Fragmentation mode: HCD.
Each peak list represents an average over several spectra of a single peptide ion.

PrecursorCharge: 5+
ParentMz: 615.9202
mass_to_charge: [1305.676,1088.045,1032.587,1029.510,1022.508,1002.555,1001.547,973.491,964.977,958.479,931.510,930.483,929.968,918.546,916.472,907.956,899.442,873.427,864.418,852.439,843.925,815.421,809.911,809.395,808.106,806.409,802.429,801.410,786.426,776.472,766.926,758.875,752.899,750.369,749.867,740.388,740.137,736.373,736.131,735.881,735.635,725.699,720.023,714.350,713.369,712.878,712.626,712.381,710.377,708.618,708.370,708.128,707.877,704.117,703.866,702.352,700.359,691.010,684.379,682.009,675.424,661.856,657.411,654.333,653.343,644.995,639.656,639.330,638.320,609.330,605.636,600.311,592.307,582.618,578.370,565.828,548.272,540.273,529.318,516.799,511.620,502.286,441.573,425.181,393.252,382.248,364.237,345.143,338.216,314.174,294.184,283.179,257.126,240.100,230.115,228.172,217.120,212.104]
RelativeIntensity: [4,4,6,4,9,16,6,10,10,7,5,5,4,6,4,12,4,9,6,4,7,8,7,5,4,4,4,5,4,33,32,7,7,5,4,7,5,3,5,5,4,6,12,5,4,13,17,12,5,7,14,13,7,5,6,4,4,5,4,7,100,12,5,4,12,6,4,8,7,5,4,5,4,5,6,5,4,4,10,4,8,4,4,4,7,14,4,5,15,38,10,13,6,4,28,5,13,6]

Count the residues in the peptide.
Residues: 29.

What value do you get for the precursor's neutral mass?
It is 3074.565 Da, since (m/z − 1.00728) × 5 gives that value.

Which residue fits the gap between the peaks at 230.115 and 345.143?
Delta = 115.028; match: aspartate (D) (residue mass 115.027).

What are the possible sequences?
TQDATHGNSLSHRVPGSIGQNQ(+14.02)TPGKVFK (0.99)

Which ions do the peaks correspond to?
{"675.424": "y6", "776.472": "y7", "230.115": "b2", "338.216": "y6^2", "382.248": "int. PGKV", "283.179": "int. PGK", "720.023": "b21^3", "294.184": "y2", "529.318": "int. PGKVF", "1022.508": "b20^2", "873.427": "b17^2", "958.479": "b19^2", "393.252": "y3", "682.009": "b20^3", "212.104": "b2-18", "864.418": "b17-18^2", "1032.587": "y9", "578.370": "y5", "918.546": "y8", "930.483": "b18^2 iso1", "345.143": "b3", "582.618": "b17^3", "929.968": "b18^2", "684.379": "y19^3", "425.181": "int. DATH", "516.799": "y9^2", "808.106": "y23^3", "540.273": "int. PGSIGQ"}